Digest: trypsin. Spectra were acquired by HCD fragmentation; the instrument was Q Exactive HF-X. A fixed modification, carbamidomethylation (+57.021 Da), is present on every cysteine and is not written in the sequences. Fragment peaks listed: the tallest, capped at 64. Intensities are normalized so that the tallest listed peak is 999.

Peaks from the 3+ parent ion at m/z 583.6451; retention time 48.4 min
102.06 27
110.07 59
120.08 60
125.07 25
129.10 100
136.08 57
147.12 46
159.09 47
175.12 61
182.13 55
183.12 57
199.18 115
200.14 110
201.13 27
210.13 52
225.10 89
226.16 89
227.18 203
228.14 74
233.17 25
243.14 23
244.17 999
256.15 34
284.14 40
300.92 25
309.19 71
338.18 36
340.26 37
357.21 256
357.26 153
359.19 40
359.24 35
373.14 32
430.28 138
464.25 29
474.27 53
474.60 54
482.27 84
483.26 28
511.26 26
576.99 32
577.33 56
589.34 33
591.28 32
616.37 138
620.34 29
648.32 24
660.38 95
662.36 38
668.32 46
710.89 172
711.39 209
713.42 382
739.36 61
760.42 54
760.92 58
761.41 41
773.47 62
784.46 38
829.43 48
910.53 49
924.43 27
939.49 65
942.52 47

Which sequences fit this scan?
TNKYIDETAPWALAR 99%

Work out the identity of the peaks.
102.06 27 Imm-E
110.07 59 ?
120.08 60 ?
125.07 25 ?
129.10 100 ?
136.08 57 Imm-Y
147.12 46 ?
159.09 47 Imm-W
175.12 61 y1
182.13 55 ?
183.12 57 ?
199.18 115 ?
200.14 110 ?
201.13 27 ?
210.13 52 ?
225.10 89 ?
226.16 89 ?
227.18 203 ?
228.14 74 ?
233.17 25 ?
243.14 23 ?
244.17 999 ?
256.15 34 ?
284.14 40 ?
300.92 25 ?
309.19 71 ?
338.18 36 ?
340.26 37 ?
357.21 256 y6 2+
357.26 153 ?
359.19 40 b6-H2O 2+
359.24 35 y3
373.14 32 ?
430.28 138 y4
464.25 29 ?
474.27 53 ?
474.60 54 ?
482.27 84 ?
483.26 28 ?
511.26 26 ?
576.99 32 ?
577.33 56 ?
589.34 33 ?
591.28 32 ?
616.37 138 y5
620.34 29 b5
648.32 24 ?
660.38 95 ?
662.36 38 ?
668.32 46 ?
710.89 172 ?
711.39 209 ?
713.42 382 y6
739.36 61 ?
760.42 54 ?
760.92 58 ?
761.41 41 ?
773.47 62 ?
784.46 38 y7
829.43 48 ?
910.53 49 ?
924.43 27 ?
939.49 65 ?
942.52 47 ?
Another precursor seems to contribute: QVVPGDQLHLAAEITR (3+, m/z 583.00): b2 at 228.14 | y5 at 589.34 | y6 at 660.38 | y7 at 773.47 | y8 at 910.53